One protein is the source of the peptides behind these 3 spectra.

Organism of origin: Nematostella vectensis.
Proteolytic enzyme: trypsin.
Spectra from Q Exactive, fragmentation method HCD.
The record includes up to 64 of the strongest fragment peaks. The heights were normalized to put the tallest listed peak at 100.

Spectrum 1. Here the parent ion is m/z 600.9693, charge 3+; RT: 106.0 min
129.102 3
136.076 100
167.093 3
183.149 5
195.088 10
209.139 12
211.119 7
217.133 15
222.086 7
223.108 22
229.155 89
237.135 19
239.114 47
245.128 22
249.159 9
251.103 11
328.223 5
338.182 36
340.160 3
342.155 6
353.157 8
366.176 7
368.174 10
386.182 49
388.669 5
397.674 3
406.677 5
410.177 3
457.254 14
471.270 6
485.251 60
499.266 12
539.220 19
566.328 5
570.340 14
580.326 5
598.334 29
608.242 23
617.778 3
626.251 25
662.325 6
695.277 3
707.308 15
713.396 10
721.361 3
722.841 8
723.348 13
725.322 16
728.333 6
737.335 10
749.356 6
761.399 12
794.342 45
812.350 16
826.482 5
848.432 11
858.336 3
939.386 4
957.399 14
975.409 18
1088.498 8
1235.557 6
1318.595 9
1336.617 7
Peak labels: {"immonium Y": 136.076, "int HV-CO": 209.139, "a2+": 211.119, "int SY-CO": 223.108, "y2+": 229.155, "int HV": 237.135, "b2+": 239.114, "int SY": 251.103, "y3+": 328.223, "int THV": 338.182, "b3+": 353.157, "int FTH-H2O": 368.174, "int FTH": 386.182, "b8-H2O++": 397.674, "b8++": 406.677, "b4+": 410.177, "int FTHV": 485.251, "int LFTH": 499.266, "b5+": 539.220, "y5+": 566.328, "b6-H2O+": 608.242, "b6+": 626.251, "b7-H2O+": 707.308, "y6+": 713.396, "b7+": 725.322, "b13-H2O++": 728.333, "b13++": 737.335, "b8-H2O+": 794.342, "b8+": 812.350, "y7+": 826.482, "b9-H2O+": 957.399, "b9+": 975.409, "b10+": 1088.498, "b11+": 1235.557, "b12-H2O+": 1318.595, "b12+": 1336.617}
Possible peptides:
  THNGESVSYLFTHVPL: very strong

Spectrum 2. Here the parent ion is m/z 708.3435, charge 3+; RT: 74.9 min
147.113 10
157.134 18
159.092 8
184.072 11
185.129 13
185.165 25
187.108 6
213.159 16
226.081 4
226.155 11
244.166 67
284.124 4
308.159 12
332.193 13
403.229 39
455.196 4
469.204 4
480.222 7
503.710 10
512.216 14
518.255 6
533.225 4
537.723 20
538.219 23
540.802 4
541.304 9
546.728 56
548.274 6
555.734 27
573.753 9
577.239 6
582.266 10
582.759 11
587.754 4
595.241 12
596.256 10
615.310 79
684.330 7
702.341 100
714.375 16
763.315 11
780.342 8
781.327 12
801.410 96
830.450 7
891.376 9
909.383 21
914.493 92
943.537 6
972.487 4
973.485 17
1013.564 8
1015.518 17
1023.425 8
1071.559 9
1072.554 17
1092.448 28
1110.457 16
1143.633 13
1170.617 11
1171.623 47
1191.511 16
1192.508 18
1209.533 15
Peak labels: {"y1+": 147.113, "immonium W": 159.092, "int VI-CO": 185.165, "int SV": 187.108, "int VI": 213.159, "b2-H2O+": 226.081, "int PDA": 284.124, "y7++": 308.159, "y4+": 332.193, "y5+": 403.229, "b7++": 455.196, "int PDAGGA": 469.204, "b4+": 480.222, "b8-NH3++": 503.710, "b8++": 512.216, "y6+": 518.255, "b9-H2O++": 546.728, "b9++": 555.734, "b5-H2O+": 577.239, "b5+": 595.241, "b10-H2O++": 596.256, "y7+": 615.310, "y8-H2O+": 684.330, "y8+": 702.341, "b6-H2O+": 763.315, "b6+": 781.327, "y9+": 801.410, "b7-H2O+": 891.376, "b7+": 909.383, "y10+": 914.493, "y11+": 1013.564, "b8+": 1023.425, "b9-H2O+": 1092.448, "b9+": 1110.457, "b10-H2O+": 1191.511, "b10-NH3+": 1192.508, "b10+": 1209.533}
Possible peptides:
  ENVHDWQNSVIVSPDAGGAK: very strong

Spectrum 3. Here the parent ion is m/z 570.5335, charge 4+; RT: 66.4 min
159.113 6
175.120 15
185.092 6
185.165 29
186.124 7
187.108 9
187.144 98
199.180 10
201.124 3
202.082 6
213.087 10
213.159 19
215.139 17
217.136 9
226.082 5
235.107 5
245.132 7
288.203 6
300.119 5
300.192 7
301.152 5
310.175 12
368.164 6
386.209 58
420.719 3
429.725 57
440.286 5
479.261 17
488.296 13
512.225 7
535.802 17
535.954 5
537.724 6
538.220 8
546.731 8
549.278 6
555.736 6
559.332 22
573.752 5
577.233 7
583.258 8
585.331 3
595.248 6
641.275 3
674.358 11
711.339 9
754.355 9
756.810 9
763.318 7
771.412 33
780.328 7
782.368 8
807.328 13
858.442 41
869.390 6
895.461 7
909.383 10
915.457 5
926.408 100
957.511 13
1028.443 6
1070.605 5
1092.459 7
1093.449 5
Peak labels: {"int SV-CO": 159.113, "y1+": 175.120, "int SP": 185.092, "int VI-CO": 185.165, "int SV": 187.108, "int NS": 202.082, "int PD": 213.087, "int VI": 213.159, "b2-H2O+": 226.082, "int SPD": 300.119, "int SVI": 300.192, "int NSV": 301.152, "y8++": 386.209, "y9-H2O++": 420.719, "y9++": 429.725, "y10++": 479.261, "y5+": 488.296, "b8++": 512.225, "y11++": 535.802, "b9-H2O++": 546.731, "b9++": 555.736, "y6+": 559.332, "b5-H2O+": 577.233, "y12++": 585.331, "b5+": 595.248, "y7+": 674.358, "b12++": 711.339, "b6-H2O+": 763.318, "y8+": 771.412, "y9+": 858.442, "b7+": 909.383, "y10+": 957.511, "y11+": 1070.605, "b9-H2O+": 1092.459, "b9-NH3+": 1093.449}
Possible peptides:
  ENVHDWQNSVIVSPDAGGAKR: very strong

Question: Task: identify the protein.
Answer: ribose-phosphate diphosphokinase (NEMVEDRAFT_v1g180130, A7RNC7).

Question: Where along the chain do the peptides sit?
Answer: ENVHDWQNSVIVSPDAGGAK (157-176), ENVHDWQNSVIVSPDAGGAKR (157-177), THNGESVSYLFTHVPL (303-318).

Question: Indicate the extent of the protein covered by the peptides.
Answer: The covered part amounts to 37 of 318 residues (12%).